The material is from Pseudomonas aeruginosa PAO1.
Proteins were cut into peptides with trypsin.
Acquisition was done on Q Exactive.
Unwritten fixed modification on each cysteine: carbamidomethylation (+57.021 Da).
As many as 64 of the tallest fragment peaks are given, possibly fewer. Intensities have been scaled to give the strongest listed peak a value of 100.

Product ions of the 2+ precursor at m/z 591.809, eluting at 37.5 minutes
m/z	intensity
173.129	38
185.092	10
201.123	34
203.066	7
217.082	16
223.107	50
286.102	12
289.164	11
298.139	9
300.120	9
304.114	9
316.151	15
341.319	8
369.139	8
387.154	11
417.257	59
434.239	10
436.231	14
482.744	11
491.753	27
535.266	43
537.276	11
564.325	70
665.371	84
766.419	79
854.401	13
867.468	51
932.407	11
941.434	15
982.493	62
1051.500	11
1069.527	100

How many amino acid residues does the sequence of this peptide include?
The peptide has 11 residues.

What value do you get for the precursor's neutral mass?
The value is 1181.603 Da, the product of (m/z − 1.00728) and 2.

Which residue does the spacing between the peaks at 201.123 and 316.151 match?
The match is aspartate (D): gap 115.028, residue mass 115.027.

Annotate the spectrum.
| m/z | ion |
|---|---|
| 417.26 | y4+ |
| 564.33 | y5+ +F |
| 665.37 | y6+ +T |
| 766.42 | y7+ +T |
| 867.47 | y8+ +T |
| 434.24 | y8++ |
| 982.49 | y9+ +D |
| 491.75 | y9++ |
| 1069.53 | y10+ +S |
| 535.27 | y10++ |
| 201.12 | b2+ +IS |
| 316.15 | b3+ +D |
| 482.74 | y9-H2O++ |
| 298.14 | b3-H2O+ |
| 173.13 | a2+ |
| 203.07 | SD internal |
| 217.08 | DT internal |
| 286.10 | SDT-H2O internal |
| 304.11 | SDT internal |

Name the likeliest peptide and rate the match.
ISDTTTFGGRK (99%)

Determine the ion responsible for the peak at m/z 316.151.
m/z: 316.151 | Ion: b3+ | Description: the first 3 residues (ISD), charge 1+

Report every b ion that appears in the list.
b2 and b3.

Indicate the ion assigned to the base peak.
The peak at m/z 1069.527 comes from y10+, that is, the last 10 residues (SDTTTFGGRK), charge 1+.